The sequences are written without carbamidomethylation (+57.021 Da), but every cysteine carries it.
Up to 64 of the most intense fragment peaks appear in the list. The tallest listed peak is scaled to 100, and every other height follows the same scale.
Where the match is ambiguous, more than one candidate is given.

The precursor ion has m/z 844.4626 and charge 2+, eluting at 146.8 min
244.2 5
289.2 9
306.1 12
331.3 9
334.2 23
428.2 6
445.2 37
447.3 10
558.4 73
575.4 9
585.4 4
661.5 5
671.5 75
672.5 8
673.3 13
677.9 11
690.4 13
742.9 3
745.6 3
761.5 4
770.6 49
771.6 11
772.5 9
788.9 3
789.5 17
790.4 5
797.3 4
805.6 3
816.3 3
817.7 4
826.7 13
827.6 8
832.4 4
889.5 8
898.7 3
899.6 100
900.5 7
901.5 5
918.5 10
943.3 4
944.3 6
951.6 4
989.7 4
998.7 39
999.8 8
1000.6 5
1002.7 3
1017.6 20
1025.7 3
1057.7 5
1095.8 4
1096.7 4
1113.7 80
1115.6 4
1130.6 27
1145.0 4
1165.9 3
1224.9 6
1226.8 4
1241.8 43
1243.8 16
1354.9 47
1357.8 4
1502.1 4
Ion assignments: a2 at 306.1, y3 at 331.3, b2 at 334.2, y4-NH3 at 428.2, y4 at 445.2, b3 at 447.3, y5 at 558.4, b4 at 575.4, y6 at 671.5, b5-NH3 at 673.3, y12 2+ at 677.9, b5 at 690.4, a6 at 761.5, y7 at 770.6, b6 at 789.5, b6 isotope at 790.4, y8 at 899.6, b7 at 918.5, a8 at 989.7, y9 at 998.7, y9 isotope at 999.8, b8 at 1017.6, y10-H2O at 1095.8, y10 at 1113.7, b9 at 1130.6, b10-NH3 at 1226.8, y11 at 1241.8, b10 at 1243.8, y12 at 1354.9, b11 at 1357.8
Interpretation: WFLQDVEVLINGVR
Reliability: 0.99
Precursor error: +0.8 ppm
Explained intensity: 82%
Backbone bonds with an ion: 10 of 13
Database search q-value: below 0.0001
Residues whose order the peaks leave open: W1-F2, G12-R14

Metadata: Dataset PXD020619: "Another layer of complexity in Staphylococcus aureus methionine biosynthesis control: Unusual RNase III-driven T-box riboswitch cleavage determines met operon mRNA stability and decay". The sample derives from Staphylococcus aureus subsp. aureus str. Newman. Protease used: trypsin. MS/MS fragmentation: CID. MS2 resolution: low (0.5 m/z tolerance).